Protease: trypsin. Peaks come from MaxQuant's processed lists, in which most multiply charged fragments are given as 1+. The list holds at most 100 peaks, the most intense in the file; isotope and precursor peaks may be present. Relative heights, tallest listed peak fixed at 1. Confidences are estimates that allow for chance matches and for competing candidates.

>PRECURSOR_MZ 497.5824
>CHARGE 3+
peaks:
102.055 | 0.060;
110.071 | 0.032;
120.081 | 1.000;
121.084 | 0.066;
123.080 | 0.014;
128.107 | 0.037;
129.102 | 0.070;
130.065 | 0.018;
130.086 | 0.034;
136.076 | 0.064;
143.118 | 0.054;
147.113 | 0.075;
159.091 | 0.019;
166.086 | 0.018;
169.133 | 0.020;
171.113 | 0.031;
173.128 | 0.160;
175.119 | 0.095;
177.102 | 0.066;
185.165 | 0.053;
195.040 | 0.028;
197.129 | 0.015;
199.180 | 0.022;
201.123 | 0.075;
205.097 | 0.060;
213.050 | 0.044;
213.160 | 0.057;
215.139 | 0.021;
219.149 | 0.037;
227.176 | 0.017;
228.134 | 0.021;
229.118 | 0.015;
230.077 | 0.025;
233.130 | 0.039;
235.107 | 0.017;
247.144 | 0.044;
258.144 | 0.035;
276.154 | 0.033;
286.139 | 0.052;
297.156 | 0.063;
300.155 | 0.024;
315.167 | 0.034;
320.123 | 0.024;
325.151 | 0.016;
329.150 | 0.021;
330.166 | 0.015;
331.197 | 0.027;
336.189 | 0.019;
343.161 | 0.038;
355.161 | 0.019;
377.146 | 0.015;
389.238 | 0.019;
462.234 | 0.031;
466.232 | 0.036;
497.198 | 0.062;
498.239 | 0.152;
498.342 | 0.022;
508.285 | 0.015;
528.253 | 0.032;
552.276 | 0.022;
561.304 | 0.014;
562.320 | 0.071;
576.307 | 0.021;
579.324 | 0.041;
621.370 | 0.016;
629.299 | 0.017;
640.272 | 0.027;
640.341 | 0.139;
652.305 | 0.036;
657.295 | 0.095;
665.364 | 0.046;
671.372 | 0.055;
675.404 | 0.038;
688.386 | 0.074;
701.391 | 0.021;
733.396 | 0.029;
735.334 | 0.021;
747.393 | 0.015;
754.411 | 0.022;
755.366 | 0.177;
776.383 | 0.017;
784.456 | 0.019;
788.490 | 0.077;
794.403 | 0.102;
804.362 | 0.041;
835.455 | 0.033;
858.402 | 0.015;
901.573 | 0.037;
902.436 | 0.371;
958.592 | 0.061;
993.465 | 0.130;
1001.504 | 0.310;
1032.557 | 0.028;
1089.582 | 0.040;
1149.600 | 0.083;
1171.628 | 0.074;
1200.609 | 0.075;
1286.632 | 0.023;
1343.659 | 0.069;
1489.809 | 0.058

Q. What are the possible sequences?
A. FGDGIVFDSSYKR, confident

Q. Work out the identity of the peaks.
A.
immonium F	120.081
y7	902.436
y8	1001.504
y6	755.366
y5	640.341
y1	175.119
y12	1343.659
immonium F 13C	121.084
a2	177.102
immonium Y	136.076
b2	205.097
int. IV	213.160
int. GI-CO	143.118
int. IV-CO	185.165
int. DGI	286.139
int. VF	247.144
int. GDGI	343.161
int. VF-CO	219.149
int. SSYK	466.232
int. GI	171.113
int. GDG	230.077
b3	320.123
y11	1286.632
b4	377.146

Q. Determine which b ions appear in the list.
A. b2, b3 and b4.

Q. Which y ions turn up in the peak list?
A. y1, y5, y6, y7, y8, y11 and y12.

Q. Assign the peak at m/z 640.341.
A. Peak at m/z 640.341, assigned y5: the last 5 residues (SSYKR), charge 1+.